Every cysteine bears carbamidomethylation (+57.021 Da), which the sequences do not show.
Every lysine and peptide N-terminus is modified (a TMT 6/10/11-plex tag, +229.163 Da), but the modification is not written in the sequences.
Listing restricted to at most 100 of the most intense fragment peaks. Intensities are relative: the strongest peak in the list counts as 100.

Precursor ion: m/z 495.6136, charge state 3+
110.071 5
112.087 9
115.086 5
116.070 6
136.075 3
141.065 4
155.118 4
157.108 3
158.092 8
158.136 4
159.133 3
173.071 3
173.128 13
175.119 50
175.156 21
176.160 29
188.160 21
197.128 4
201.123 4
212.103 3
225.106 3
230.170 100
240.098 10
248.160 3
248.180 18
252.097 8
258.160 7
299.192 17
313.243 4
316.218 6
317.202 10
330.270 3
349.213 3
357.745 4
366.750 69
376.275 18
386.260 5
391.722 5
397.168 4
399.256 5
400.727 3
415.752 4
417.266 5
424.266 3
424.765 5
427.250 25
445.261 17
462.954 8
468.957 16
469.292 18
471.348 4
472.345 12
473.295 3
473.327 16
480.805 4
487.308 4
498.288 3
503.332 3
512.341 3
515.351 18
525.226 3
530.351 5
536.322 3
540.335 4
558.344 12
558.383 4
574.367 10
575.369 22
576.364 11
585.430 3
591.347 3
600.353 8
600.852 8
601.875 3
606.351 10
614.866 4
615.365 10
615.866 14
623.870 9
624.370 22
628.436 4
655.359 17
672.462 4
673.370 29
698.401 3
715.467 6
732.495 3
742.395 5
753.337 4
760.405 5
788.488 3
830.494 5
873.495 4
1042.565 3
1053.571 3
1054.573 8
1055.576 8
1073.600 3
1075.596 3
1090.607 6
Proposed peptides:
- S[Phospho]QLDSLKR (high, 99%)
Formula: C55[13C]8H112N15[15N]2O21P | Calculated monoisotopic mass: 1483.8165 Da | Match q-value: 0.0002 | Protein: Phosphatidate phosphatase LPIN1 (LPIN1, Q14693) | Location: 162-169 | Precursor neutral mass: 1483.819 Da | Stretches of unproven order: S5-K7
Fragment matches: cleaved tag at 230.170, y4(2+) at 366.750, y1 at 175.119, b2-98 at 427.250, y2-17 at 515.351, b4-98 at 655.359, imm R-17 at 112.087, y1-17 at 158.092, p-98(3+) at 462.954, y4-17 at 715.467, b5-98 at 742.395, y5-17 at 830.494, b3-98 at 540.335, y3-17 at 628.436, y4-18(2+) at 357.745, y5-17(2+) at 415.752, b4 at 753.337, y6(2+) at 480.805, int. SLK at 558.383, b1 at 397.168, y7-17(2+) at 536.322, b2 at 525.226, y1-18 at 157.108, y4 at 732.495, y5(2+) at 424.266

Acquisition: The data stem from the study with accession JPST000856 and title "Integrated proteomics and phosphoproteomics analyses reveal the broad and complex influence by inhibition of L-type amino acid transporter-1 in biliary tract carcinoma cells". The sample analysed here came from Homo sapiens. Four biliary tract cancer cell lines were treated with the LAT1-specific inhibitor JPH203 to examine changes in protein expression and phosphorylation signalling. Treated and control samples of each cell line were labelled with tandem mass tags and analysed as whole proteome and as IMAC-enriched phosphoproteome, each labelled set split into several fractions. Digest: trypsin. Instrument = Q Exactive.